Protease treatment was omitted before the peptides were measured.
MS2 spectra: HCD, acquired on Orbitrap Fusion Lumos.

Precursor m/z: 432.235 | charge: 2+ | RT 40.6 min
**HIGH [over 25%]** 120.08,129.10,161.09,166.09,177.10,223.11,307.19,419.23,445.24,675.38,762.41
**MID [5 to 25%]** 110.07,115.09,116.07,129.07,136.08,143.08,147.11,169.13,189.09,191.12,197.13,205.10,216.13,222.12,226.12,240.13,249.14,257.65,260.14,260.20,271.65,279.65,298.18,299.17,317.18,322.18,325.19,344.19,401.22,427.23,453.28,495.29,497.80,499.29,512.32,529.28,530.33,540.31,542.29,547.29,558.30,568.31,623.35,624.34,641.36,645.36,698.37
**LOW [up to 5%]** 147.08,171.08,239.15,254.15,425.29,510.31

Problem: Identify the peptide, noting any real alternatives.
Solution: TSKQPVGF (confidence 0.99)

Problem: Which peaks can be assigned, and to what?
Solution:
166.09,y1
223.11,y2
322.18,y3
419.23,y4
547.29,y5
675.38,y6
762.41,y7
189.09,b2
317.18,b3
445.24,b4
542.29,b5
271.65,b5^2
641.36,b6
205.10,y2-18
401.22,y4-18
171.08,b2-18
299.17,b3-18
427.23,b4-18
623.35,b6-18
624.34,b6-17
161.09,a2
169.13,internal PV-28
197.13,internal PV
216.13,internal SK
226.12,internal QP
254.15,internal PVG
325.19,internal QPV
344.19,internal SKQ
453.28,internal KQPV
120.08,F immonium

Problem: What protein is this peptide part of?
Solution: RNA-binding protein with multiple splicing (RBPMS, Q93062), residues 58 to 65.

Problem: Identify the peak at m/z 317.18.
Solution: The ion observed at m/z 317.18 is b3. It represents the first 3 residues (TSK), charge 1+.

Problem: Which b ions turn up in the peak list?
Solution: b2, b3, b4, b5 and b6.